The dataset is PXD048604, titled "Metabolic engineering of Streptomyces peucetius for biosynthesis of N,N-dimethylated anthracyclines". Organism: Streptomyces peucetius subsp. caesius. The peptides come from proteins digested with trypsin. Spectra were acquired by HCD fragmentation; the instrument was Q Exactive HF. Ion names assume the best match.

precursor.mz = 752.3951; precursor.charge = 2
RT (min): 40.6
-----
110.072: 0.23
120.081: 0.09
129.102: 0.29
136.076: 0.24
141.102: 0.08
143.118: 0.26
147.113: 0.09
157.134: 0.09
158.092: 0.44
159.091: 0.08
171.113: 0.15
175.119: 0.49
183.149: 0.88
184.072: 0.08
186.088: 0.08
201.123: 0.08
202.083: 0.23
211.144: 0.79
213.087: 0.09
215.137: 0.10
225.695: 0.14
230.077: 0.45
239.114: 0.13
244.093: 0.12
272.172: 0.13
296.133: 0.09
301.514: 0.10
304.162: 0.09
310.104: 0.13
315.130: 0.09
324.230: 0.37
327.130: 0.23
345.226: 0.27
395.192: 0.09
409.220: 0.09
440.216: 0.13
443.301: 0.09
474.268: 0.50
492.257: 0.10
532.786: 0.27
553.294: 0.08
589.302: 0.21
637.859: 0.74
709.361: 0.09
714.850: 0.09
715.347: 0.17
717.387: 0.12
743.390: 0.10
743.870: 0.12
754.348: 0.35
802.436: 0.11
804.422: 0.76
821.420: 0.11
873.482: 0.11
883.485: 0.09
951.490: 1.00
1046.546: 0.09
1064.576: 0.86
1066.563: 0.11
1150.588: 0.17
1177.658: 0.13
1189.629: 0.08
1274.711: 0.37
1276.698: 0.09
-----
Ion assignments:
ion	m/z
immonium F	120.081
GI-CO internal	143.118
y1-NH3	158.092
GI internal	171.113
y1	175.119
PI-CO internal	183.149
a2	202.083
PI internal	211.144
DP internal	213.087
b2	230.077
PIL internal	324.230
b3	327.130
y3	345.226
b4	440.216
y4	474.268
y9++	532.786
b5	553.294
y11++	637.859
y6	717.387
prec-H2O++	743.390
y7	804.422
y8	951.490
y9	1064.576
y10	1177.658
y11	1274.711
Top hit: (cam)-GDPILFSKDEGIR
Chance of being right: 70%
Could also be: something unlisted - 30%
Precursor neutral mass: 1502.776 Da